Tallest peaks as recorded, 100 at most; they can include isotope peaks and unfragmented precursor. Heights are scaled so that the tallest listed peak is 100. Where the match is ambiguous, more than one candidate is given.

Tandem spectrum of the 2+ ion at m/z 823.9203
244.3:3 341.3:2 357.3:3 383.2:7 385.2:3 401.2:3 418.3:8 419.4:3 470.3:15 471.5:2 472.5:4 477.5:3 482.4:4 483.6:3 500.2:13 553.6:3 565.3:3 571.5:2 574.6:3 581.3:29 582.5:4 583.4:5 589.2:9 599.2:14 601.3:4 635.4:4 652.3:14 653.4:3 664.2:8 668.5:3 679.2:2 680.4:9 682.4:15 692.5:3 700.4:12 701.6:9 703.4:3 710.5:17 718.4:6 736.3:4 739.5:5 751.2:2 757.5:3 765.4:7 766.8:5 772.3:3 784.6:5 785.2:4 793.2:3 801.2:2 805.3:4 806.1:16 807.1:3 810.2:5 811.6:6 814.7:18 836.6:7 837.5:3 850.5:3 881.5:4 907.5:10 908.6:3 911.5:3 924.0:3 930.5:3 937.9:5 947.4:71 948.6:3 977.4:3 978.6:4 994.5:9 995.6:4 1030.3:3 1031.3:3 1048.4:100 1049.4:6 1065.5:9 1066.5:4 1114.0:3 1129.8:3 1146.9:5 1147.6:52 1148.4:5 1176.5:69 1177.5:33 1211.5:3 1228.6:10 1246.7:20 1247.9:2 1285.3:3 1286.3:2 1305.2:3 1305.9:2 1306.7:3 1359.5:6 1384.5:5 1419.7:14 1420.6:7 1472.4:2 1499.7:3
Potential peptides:
1. WTLVVTPNTGTDAGSK (99%)
Modified residues: none
Calculated mass: 1645.8312 Da
Share of listed intensity explained: 47%
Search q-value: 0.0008
Residues whose order the peaks leave open: W1-T2, P7-N8, G10-K16
Marked peaks: 635.4 y7, 736.3 y8, 947.4 y10, 1048.4 y11, 1147.6 y12, 1246.7 y13, 680.4 y14^2, 401.2 b3, 500.2 b4, 599.2 b5, 700.4 b6, 911.5 b8, 930.5 y10-17, 1228.6 y13-18, 383.2 b3-18, 581.3 b5-18, 682.4 b6-18, 994.5 b9-18, 814.7 precursor-18^2, 582.5 b5-18 M+1, 948.6 y10 M+1, 1049.4 y11 M+1, 1148.4 y12 M+1

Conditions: Organisms in this study: Bathymodiolus thermophilus and Bathymodiolus azoricus. The sample: material: gill tissue. The peptides result from digestion with trypsin. Low-resolution MS/MS; allow 0.5 m/z on fragment masses.